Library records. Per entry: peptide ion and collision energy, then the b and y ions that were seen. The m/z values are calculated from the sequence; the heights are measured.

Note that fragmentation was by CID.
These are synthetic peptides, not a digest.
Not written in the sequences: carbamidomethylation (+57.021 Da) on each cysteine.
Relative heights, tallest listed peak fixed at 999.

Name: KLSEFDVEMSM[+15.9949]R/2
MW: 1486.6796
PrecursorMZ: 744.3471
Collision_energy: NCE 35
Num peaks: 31
242.186 126 b2
322.154 24 y2
329.218 110 b3
384.673 12 y6^2+
409.186 117 y3
410.216 35 b7^2+
442.186 16 y7^2+
458.261 139 b4
474.737 5 b8^2+
515.720 33 y8^2+
540.227 446 y4
540.258 446 b9^2+
580.242 29 y9^2+
583.774 12 b10^2+
605.329 295 b5
623.758 70 y10^2+
657.291 21 b11^2+
669.269 524 y5
680.300 139 y11^2+
720.356 803 b6
768.338 811 y6
819.425 409 b7
883.365 565 y7
948.467 338 b8
1030.433 695 y8
1079.508 177 b9
1159.476 261 y9
1166.540 69 b10
1246.508 999 y10
1313.575 66 b11
1359.592 432 y11

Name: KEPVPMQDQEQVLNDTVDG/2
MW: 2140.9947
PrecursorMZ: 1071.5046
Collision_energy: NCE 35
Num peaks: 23
355.198 15 b3
391.182 21 y4
454.266 796 b4
506.209 31 y5
527.255 22 b9^2+
551.319 13 b5
591.777 10 b10^2+
620.252 99 y6
655.806 17 b11^2+
682.359 100 b6
705.340 32 b12^2+
733.336 225 y7
761.882 73 b13^2+
810.418 219 b7
818.904 115 b14^2+
832.405 87 y8
876.417 175 b15^2+
925.445 349 b8
926.941 328 b16^2+
960.463 126 y9
976.475 999 b17^2+
1033.989 979 b18^2+
1053.503 314 b9

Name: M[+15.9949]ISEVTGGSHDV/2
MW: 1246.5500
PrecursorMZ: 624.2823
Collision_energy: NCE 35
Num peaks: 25
233.113 272 y2
261.127 207 b2
348.159 75 b3
370.172 41 y3
386.185 2 y8^2+
457.204 49 y4
477.201 109 b4
494.223 16 y10^2+
508.229 56 b10^2+
514.226 109 y5
550.765 12 y11^2+
565.743 163 b11^2+
571.247 426 y6
576.270 268 b5
672.295 709 y7
677.317 135 b6
734.339 42 b7
771.363 275 y8
791.360 31 b8
878.392 31 b9
900.406 224 y9
987.438 999 y10
1015.451 20 b10
1100.522 25 y11
1130.478 4 b11

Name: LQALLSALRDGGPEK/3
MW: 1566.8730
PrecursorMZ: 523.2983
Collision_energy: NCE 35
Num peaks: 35
147.113 1 y1
187.108 3 y3^2+
242.150 92 b2
244.129 1 y5^2+
276.155 1 y2
313.187 25 b3
373.208 1 y3
379.693 2 y7^2+
426.271 10 b4
430.230 1 y4
436.235 4 y8^2+
471.754 10 y9^2+
483.808 4 b9^2+
487.251 13 y5
515.270 25 y10^2+
539.355 5 b5
541.322 5 b10^2+
571.812 44 y11^2+
598.343 1 b12^2+
602.278 3 y6
626.387 2 b6
628.354 121 y12^2+
663.872 999 y13^2+
697.424 3 b7
711.391 2 b14^2+
727.902 76 y14^2+
758.379 1 y7
810.508 1 b8
871.463 1 y8
942.500 1 y9
966.609 1 b9
1029.532 1 y10
1081.636 1 b10
1138.658 1 b11
1195.679 1 b12

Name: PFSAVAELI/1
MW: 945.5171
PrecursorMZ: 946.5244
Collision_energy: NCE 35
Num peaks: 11
332.160 31 b3
374.229 3 y3
403.198 56 b4
445.266 13 y4
502.266 196 b5
544.334 22 y5
573.303 145 b6
615.371 39 y6
702.346 546 b7
702.403 546 y7
815.430 999 b8

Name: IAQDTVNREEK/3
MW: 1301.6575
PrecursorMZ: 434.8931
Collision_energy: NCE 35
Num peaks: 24
147.113 3 y1
185.128 86 b2
276.155 30 y2
281.153 1 y4^2+
313.187 13 b3
338.175 5 y5^2+
387.709 5 y6^2+
405.198 4 y3
428.214 18 b4
438.233 8 y7^2+
449.741 3 b8^2+
495.746 87 y8^2+
514.262 22 b9^2+
529.262 5 b5
559.775 999 y9^2+
578.783 10 b10^2+
595.294 370 y10^2+
628.330 1 b6
675.342 4 y5
774.410 1 y6
875.458 1 y7
898.474 1 b8
990.485 1 y8
1027.517 1 b9

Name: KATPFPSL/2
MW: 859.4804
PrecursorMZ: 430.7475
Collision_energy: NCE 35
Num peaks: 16
132.102 82 y1
200.139 81 b2
219.134 45 y2
273.158 7 b5^2+
301.187 362 b3
316.187 952 y3
321.684 88 b6^2+
365.200 146 b7^2+
398.240 53 b4
463.255 38 y4
545.308 999 b5
560.308 446 y5
642.361 56 b6
661.356 99 y6
729.393 416 b7
732.393 17 y7

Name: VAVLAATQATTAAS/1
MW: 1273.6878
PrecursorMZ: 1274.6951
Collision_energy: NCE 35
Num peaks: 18
383.265 1 b4
450.219 1 y5
454.302 5 b5
521.257 3 y6
525.340 12 b6
626.387 13 b7
649.315 10 y7
750.363 19 y8
754.446 48 b8
821.400 12 y9
825.483 137 b9
892.437 52 y10
926.531 97 b10
1005.521 17 y11
1027.578 107 b11
1098.615 462 b12
1104.589 3 y12
1169.652 999 b13

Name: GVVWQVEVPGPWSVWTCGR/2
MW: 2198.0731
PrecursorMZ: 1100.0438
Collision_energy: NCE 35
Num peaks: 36
392.171 7 y3
442.245 10 b4
493.219 15 y4
570.303 16 b5
603.280 2 y10^2+
651.806 10 y11^2+
669.372 48 b6
679.298 75 y5
701.340 6 y12^2+
778.366 8 y6
798.414 116 b7
815.396 8 y14^2+
865.398 27 y7
879.425 75 y15^2+
897.483 357 b8
972.465 62 y16^2+
994.536 21 b9
1021.999 14 y17^2+
1051.478 27 y8
1051.557 27 b10
1071.533 15 y18^2+
1148.531 27 y9
1148.610 27 b11
1205.552 30 y10
1302.605 999 y11
1334.689 11 b12
1401.673 122 y12
1421.721 6 b13
1520.790 29 b14
1530.716 92 y13
1629.784 41 y14
1706.869 13 b15
1757.843 10 y15
1807.917 6 b16
1943.922 1 y16
1967.947 2 b17